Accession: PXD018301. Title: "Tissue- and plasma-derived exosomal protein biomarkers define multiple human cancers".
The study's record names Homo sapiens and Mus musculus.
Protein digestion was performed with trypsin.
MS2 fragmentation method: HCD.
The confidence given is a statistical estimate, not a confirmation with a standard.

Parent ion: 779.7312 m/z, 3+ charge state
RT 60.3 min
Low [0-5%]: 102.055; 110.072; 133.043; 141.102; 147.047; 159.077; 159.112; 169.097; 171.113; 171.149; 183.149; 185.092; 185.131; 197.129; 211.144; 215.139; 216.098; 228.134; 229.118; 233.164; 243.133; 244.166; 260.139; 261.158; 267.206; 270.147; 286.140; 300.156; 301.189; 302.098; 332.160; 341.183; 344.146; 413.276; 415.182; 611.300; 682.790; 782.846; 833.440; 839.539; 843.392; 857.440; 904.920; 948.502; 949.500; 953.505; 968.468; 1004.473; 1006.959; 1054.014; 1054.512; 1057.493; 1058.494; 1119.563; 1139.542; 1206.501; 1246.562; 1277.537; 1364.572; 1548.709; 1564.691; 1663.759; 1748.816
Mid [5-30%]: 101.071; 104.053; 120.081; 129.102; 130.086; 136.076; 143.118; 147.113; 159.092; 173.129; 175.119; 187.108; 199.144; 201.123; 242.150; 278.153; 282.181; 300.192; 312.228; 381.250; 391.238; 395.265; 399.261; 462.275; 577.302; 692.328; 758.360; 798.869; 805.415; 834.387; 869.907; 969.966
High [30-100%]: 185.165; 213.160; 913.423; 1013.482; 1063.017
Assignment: VLVSLSAAGRDEGNYLDDALMK - firm
Mods: none | Share of listed intensity explained: 73% | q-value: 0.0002 | Protein match: Annexin A4 (Anxa4, P97429) | Location: 151-172 | Organism: Mus musculus | Precursor neutral mass: 2336.172 Da
Annotated peaks:
  147.113 y1
  278.153 y2
  391.238 y3
  462.275 y4
  577.302 y5
  692.328 y6
  805.415 y7
  968.468 y8
  1139.542 y10
  798.869 y14(2+)
  834.387 y15(2+)
  869.907 y16(2+)
  913.423 y17(2+)
  969.966 y18(2+)
  1013.482 y19(2+)
  1063.017 y20(2+)
  1119.563 y21(2+)
  213.160 b2
  312.228 b3
  399.261 b4
  129.102 y1-18
  130.086 y1-17
  1004.473 y19-18(2+)
  1054.014 y20-18(2+)
  381.250 b4-18
  185.165 a2
  159.077 internal SA
  159.112 internal VS-28
  169.097 internal VS-18
  173.129 internal SL-28
  187.108 internal VS
  201.123 internal SL
  229.118 internal LD
  282.181 internal LVS-18
  300.156 internal DAL
  300.192 internal LVS
  302.098 internal DEG
  344.146 internal LDD
  413.276 internal LVSL
  415.182 internal LDDA
  102.055 immonium E
  104.053 immonium M
  136.076 immonium Y
  1054.512 y20-18(2+) iso1